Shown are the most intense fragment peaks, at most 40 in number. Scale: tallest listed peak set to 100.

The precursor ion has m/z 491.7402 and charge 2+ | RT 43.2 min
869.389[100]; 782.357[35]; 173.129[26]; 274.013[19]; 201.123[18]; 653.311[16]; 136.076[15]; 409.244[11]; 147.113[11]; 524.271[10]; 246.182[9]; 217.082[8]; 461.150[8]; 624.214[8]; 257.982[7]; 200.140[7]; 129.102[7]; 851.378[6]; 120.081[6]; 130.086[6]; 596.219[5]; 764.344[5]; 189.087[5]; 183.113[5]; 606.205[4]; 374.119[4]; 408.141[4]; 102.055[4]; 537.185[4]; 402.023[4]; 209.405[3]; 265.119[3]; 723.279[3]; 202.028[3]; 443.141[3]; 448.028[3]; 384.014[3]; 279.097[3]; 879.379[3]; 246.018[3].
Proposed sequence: ISEEDYVK
Conf.: 0.99
Elemental formula: C43H67N9O17
Calculated monoisotopic mass: 981.4655 Da
Mass error: +0.4 ppm
Precursor neutral mass: 981.466 Da
Assigned peaks:
869.389[100] (y7); 782.357[35] (y6); 173.129[26] (a2); 274.013[19] (?); 201.123[18] (b2); 653.311[16] (y5); 136.076[15] (imm. Y); 409.244[11] (y3); 147.113[11] (y1); 524.271[10] (y4); 246.182[9] (y2); 217.082[8] (SE internal); 461.150[8] (SEED internal); 624.214[8] (?); 257.982[7] (?); 200.140[7] (?); 129.102[7] (y1-H2O); 851.378[6] (y7-H2O); 120.081[6] (?); 130.086[6] (y1-NH3); 596.219[5] (?); 764.344[5] (y6-H2O); 189.087[5] (SE-CO internal); 183.113[5] (b2-H2O); 606.205[4] (?); 374.119[4] (EED internal); 408.141[4] (EDY internal); 102.055[4] (imm. E); 537.185[4] (EEDY internal); 402.023[4] (?); 209.405[3] (?); 265.119[3] (?); 723.279[3] (?); 202.028[3] (?); 443.141[3] (?); 448.028[3] (?); 384.014[3] (?); 279.097[3] (DY internal); 879.379[3] (?); 246.018[3] (?).

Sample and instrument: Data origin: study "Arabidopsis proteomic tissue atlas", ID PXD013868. The sample originates from Arabidopsis thaliana. Experimental condition: strain: Columbia-0; genotype: wild type. The enzyme used for digestion was trypsin. For these measurements the instrument was Q Exactive HF and fragmentation was done by HCD.